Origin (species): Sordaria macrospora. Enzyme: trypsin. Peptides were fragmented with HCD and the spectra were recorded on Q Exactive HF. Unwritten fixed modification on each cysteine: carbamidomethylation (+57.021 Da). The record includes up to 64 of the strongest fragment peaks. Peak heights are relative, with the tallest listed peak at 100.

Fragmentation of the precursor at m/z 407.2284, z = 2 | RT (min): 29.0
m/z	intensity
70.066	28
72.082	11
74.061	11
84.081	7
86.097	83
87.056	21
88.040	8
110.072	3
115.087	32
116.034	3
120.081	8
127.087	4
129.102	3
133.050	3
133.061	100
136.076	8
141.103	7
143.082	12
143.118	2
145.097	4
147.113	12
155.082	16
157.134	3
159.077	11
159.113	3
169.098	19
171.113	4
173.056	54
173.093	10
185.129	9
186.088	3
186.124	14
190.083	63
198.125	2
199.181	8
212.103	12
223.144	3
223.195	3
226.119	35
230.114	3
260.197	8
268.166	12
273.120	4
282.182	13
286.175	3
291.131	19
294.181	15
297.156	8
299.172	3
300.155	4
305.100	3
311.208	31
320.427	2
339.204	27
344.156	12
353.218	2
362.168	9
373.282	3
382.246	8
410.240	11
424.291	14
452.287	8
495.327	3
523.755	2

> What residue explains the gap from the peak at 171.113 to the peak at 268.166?
A residue mass of 97.053, that of proline (P), matches the observed gap of 97.053.

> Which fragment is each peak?
133.061 = y_1; 190.083 = y_2; 291.131 = y_3; 362.168 = y_4; 171.113 = b_2; 268.166 = b_3; 339.204 = b_4; 452.287 = b_5; 116.034 = y_1-NH3; 173.056 = y_2-NH3; 273.120 = y_3-H2O; 344.156 = y_4-H2O; 143.118 = a_2; 311.208 = a_4; 424.291 = a_5; 127.087 = int(GP-CO); 141.103 = int(PA-CO); 145.097 = int(AT-CO); 155.082 = int(GP); 157.134 = int(AL-CO); 159.077 = int(TG); 169.098 = int(PA); 173.093 = int(AT); 185.129 = int(AL); 212.103 = int(ATG-H2O); 226.119 = int(GPA); 230.114 = int(ATG); 282.182 = int(PAL); 286.175 = int(LAT); 353.218 = int(PALA); 70.066 = P immonium; 74.061 = T immonium; 86.097 = L/I immonium; 87.056 = N immonium

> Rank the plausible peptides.
IGPALATGN
Match confidence: 0.99